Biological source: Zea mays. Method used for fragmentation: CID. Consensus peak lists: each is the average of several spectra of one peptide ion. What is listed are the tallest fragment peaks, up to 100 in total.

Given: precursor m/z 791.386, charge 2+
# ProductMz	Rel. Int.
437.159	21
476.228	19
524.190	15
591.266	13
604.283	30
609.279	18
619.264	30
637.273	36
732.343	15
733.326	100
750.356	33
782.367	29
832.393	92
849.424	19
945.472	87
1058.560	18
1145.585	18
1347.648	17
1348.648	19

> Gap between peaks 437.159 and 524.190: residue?
Delta = 87.031; match: serine (S) (residue mass 87.032).

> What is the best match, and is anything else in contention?
YASDSLLVEQEEAK
Match confidence: 99%

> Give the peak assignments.
437.159 b4, 476.228 y4, 524.190 b5, 604.283 y5, 609.279 a6, 619.264 b6-H2O, 637.273 b6, 732.343 b7-H2O, 733.326 y6, 750.356 b7, 782.367 precursor-H2O++, 832.393 y7, 849.424 b8, 945.472 y8, 1058.560 y9, 1145.585 y10, 1347.648 y12, 1348.648 y12 isotope